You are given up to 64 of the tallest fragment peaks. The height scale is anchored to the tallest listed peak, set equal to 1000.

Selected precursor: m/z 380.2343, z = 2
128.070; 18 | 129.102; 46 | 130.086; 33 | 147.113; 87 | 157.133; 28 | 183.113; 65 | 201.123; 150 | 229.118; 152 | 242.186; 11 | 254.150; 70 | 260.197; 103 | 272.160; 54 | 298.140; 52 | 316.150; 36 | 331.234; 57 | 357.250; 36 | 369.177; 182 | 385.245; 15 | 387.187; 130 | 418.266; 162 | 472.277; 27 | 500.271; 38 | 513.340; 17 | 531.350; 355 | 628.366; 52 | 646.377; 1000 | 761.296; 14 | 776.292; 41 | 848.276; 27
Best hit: IDLSAIK
Confidence: 99%
Lower-ranked matches: nothing close
Calculated monoisotopic mass: 758.4538 Da
Mass error: +0.3 ppm
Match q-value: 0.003
Observed mass: 758.454 Da
Order not fixed by the main ion series: none
Peak annotations: y1-H2O = 129.10 | y1-NH3 = 130.09 | y1 = 147.11 | a2 = 201.12 | b2 = 229.12 | y2-H2O = 242.19 | LSA-H2O internal = 254.15 | y2 = 260.20 | LSA internal = 272.16 | DLS-H2O internal = 298.14 | DLS internal = 316.15 | y3 = 331.23 | LSAI internal = 385.25 | DLSA internal = 387.19 | y4 = 418.27 | a5 = 472.28 | b5 = 500.27 | y5-H2O = 513.34 | y5 = 531.35 | y6-H2O = 628.37 | y6 = 646.38

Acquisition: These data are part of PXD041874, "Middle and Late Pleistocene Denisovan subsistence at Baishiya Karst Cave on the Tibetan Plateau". Palaeoproteomic (ZooMS and shotgun LC-MS/MS) study of the Pleistocene faunal assemblage from a cave on the Tibetan Plateau, used to identify animal taxa and a hominin rib and to study Denisovan subsistence. Modern reference bones of mammal species living in or around the Tibetan Plateau were analysed by LC-MS/MS to build a collagen peptide reference database for taxonomic identification. The sample: material: bone; setting: modern reference specimen. The digest was prepared with trypsin. Note that the instrument was Orbitrap Exploris 480.